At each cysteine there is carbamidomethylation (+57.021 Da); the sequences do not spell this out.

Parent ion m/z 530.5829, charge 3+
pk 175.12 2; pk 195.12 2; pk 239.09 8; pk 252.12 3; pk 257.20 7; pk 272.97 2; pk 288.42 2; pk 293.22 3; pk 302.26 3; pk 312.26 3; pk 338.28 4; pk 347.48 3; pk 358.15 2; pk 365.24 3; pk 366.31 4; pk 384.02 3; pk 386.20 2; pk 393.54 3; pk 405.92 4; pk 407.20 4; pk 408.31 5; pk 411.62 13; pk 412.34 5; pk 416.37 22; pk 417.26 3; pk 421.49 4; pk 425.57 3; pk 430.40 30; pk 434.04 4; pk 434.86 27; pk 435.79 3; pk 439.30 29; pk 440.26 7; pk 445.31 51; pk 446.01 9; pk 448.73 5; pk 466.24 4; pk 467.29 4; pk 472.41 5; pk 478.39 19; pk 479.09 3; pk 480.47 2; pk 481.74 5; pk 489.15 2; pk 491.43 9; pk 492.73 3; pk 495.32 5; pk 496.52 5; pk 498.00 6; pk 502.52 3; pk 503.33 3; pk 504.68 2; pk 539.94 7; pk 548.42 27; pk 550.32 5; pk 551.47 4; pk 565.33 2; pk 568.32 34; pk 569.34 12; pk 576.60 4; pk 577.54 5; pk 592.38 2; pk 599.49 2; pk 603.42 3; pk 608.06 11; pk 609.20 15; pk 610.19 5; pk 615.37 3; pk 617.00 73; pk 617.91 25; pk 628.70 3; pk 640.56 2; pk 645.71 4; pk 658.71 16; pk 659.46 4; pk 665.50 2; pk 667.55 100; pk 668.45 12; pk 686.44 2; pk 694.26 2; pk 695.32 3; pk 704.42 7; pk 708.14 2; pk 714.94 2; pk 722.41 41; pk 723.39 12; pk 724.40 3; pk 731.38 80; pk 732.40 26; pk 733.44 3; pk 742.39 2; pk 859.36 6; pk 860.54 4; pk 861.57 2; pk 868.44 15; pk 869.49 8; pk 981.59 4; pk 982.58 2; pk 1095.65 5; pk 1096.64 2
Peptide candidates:
1. [Formyl]-EVTHNIHYETYR - 85%
2. none of these - 15%
Modified residues: formylation on the N-terminus
Elemental formula: C70H100N20O23
Monoisotopic mass: 1588.7270 Da
Backbone bonds with an ion: 11 of 11
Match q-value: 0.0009
Stretches of unproven order: none
Annotation: 175.12 y1, 257.20 b2, 338.28 y2, 358.15 b3, 411.62 y9 3+, 430.40 b7 2+, 434.86 y6 2+, 439.30 y3, 440.26 y3 iso1, 445.31 y10 3+, 478.39 y11 3+, 491.43 y7 2+, 495.32 b4, 548.42 y8 2+, 550.32 y4-H2O, 568.32 y4, 569.34 y4 iso1, 608.06 y9-H2O 2+, 609.20 b5, 610.19 b5 iso1, 617.00 y9 2+, 667.55 y10 2+, 704.42 b6-H2O, 722.41 b6, 723.39 b6 iso1, 731.38 y5, 732.40 y5 iso1, 859.36 b7, 860.54 b7 iso1, 868.44 y6, 869.49 y6 iso1, 981.59 y7, 982.58 y7 iso1, 1095.65 y8, 1096.64 y8 iso1

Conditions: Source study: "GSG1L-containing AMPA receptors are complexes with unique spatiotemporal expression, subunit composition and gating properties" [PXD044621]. Species of origin: Rattus norvegicus. Digest: trypsin. Tandem mass spectra were obtained on LTQ Orbitrap Elite. Fragments were measured at unit resolution, so match them within 0.5 m/z.